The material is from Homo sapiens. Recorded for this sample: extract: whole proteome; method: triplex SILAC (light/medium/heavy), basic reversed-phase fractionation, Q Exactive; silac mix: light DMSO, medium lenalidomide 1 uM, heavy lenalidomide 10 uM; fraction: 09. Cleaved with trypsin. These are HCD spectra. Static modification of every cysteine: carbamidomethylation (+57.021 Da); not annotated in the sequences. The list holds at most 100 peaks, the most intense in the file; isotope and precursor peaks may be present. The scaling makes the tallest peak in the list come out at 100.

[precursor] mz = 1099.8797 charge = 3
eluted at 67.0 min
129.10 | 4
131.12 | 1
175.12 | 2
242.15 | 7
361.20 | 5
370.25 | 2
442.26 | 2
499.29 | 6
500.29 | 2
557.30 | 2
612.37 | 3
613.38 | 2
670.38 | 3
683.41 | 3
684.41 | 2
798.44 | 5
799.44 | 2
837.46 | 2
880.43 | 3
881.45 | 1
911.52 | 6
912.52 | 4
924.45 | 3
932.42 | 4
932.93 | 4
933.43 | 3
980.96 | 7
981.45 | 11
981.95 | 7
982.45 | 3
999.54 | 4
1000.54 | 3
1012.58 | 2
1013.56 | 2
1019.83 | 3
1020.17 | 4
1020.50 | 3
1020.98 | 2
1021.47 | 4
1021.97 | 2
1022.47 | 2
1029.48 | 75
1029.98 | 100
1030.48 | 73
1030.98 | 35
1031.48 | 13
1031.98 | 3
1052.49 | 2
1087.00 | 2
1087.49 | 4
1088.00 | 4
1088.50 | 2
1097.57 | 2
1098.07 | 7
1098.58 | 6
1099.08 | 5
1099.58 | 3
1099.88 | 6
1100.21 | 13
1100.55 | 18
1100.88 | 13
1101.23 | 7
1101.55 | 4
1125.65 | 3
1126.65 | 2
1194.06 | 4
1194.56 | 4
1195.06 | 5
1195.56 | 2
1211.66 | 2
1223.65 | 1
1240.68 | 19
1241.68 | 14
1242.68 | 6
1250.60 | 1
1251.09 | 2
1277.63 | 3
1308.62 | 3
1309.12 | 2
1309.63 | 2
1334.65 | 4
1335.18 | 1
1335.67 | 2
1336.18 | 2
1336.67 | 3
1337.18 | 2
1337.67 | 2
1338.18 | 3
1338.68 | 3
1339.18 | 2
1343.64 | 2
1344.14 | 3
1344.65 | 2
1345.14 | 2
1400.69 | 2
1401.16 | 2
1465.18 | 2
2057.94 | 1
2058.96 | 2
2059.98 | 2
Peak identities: 175.12: y1; 361.20: y2; 880.43: y6; 1052.49: y8; 1277.63: y10; 1334.65: y11; 932.42: y16++; 980.96: y17++; 2057.94: y18; 1029.48: y18++; 1087.00: y19++; 1194.06: y21++; 1250.60: y22++; 1343.64: y24++; 242.15: b2; 370.25: b3; 499.29: b4; 612.37: b5; 683.41: b6; 798.44: b7; 911.52: b8; 1012.58: b9; 1125.65: b10; 1240.68: b11; 1020.98: y18-NH3++; 1223.65: b11-NH3; 1099.88: parent+++; 500.29: b4 isotope; 613.38: b5 isotope; 684.41: b6 isotope; 799.44: b7 isotope; 912.52: b8 isotope; 932.93: y16++ isotope; 933.43: y16++ 2nd isotope; 981.45: y17++ isotope; 981.95: y17++ 2nd isotope; 982.45: y17++ 3rd isotope; 1029.98: y18++ isotope; 1030.48: y18++ 2nd isotope; 1030.98: y18++ 3rd isotope; 1100.21: parent+++ isotope; 1100.55: parent+++ 2nd isotope; 1126.65: b10 isotope; 1194.56: y21++ isotope; 1195.06: y21++ 2nd isotope; 1195.56: y21++ 3rd isotope; 1241.68: b11 isotope; 1242.68: b11 2nd isotope; 1251.09: y22++ isotope; 1344.14: y24++ isotope; 1344.65: y24++ 2nd isotope; 2058.96: y18 isotope; 2059.98: y18 2nd isotope
Possible peptides:
1. IQKELADITLDPPPNCSAGPKGDNIYEWR - secure
Mods: only the fixed ones; Elemental formula: C145H225N39O47S; Theoretical neutral mass: 3296.6136 Da; Precursor error: +1.1 ppm; Matched intensity: 77%; Cleavages seen: 18 of 28; Protein match: Ubiquitin-conjugating enzyme E2 E1 (UBE2E1, P51965); Location: 52-80; Order not shown by the fragments: I1-Q2, P14-A18, P20-K21, G22-D23, N24-E27